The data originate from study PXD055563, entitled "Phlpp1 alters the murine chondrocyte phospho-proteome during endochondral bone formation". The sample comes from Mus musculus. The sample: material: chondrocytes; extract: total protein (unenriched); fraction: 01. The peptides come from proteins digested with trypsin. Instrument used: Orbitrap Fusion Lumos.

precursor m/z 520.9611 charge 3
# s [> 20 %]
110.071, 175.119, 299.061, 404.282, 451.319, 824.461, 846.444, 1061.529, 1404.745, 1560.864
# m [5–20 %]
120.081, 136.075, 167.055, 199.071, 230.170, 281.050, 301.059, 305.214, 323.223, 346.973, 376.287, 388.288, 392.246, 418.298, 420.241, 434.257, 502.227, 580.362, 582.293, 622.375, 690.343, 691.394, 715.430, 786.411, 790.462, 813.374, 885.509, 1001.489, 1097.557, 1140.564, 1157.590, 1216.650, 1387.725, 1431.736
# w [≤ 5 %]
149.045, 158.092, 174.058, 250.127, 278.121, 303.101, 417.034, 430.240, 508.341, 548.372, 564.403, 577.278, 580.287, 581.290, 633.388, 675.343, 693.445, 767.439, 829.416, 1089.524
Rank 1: [+304.2071]-VPVDGPPIDIGR with a sodium ion in place of a proton (+21.982 Da); the site is not settled [tentative]
Observed mass: 1559.861 Da
Marked peaks:
y8	846.44
precursor	1560.86
b1	404.28
y1	175.12
intact tag	305.21
b9	1216.65
b4	715.43
y11	1157.59
a1	376.29
y11-NH3	1140.56
y8-NH3	829.42
y6-NH3	675.34
y1-NH3	158.09